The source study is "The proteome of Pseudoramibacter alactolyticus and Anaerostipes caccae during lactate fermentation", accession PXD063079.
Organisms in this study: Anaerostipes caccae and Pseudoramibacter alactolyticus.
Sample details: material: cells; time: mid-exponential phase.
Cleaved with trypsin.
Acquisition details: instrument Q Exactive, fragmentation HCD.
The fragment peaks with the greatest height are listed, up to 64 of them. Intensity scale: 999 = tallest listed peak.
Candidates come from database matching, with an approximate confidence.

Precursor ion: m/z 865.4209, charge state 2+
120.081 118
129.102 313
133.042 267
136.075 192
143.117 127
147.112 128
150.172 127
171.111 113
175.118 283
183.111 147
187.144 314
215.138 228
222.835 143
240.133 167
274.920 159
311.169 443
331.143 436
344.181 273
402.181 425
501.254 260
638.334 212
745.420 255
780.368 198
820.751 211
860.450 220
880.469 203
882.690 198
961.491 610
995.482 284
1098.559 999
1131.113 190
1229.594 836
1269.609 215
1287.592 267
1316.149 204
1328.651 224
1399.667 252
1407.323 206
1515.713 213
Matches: {"GLC[Carbamidomethyl]AVMHTDELQTVR": 0.99}
Mods: carbamidomethylation on C3
Chemical formula: C71H120N22O24S2
Monoisotopic mass: 1728.8287 Da
Precursor error: -0.9 ppm
Intensity explained: 49%
Backbone bonds with an ion: 9 of 14
Taxon: Pseudoramibacter alactolyticus
Precursor neutral mass: 1728.827 Da
Order not fixed by the main ion series: G1-L2, E10-V14
What each peak is:
133.04: imm. C(cam)
143.12: a2
171.11: b2
175.12: y1
331.14: b3
402.18: b4
501.25: b5
745.42: y6
780.37: y13(2+)
860.45: y7
961.49: y8
1098.56: y9
1229.59: y10
1328.65: y11